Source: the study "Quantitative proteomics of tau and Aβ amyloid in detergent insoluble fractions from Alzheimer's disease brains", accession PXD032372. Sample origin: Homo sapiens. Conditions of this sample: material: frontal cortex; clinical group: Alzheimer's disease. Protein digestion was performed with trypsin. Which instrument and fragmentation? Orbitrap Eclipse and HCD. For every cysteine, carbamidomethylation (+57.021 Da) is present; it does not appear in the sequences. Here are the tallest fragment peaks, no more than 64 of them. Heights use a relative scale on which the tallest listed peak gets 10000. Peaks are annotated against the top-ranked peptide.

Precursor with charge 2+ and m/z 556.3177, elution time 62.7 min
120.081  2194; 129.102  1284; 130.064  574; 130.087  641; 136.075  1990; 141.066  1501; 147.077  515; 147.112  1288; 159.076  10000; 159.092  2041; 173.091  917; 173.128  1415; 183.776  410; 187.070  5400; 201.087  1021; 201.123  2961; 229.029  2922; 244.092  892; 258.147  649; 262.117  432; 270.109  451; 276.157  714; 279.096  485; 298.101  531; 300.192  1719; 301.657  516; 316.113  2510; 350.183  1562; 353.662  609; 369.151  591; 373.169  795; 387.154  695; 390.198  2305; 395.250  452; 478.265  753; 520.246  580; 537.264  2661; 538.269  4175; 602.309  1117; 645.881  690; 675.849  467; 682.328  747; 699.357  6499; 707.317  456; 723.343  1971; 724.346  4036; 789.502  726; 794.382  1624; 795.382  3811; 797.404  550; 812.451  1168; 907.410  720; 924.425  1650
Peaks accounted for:
y5 602.309
y5++ 301.657
y6 699.357
y6++ 350.183
y7 812.451
b2 201.123
b3 300.192
y6-NH3 682.328
a2 173.128
Proposed peptide: SLVLPPACVR - fairly high
Modifications: only the fixed ones
Molecular formula: C49H86N14O13S
Explained intensity: 20%
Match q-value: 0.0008
Order taken from the database: S1-L2, P6-R10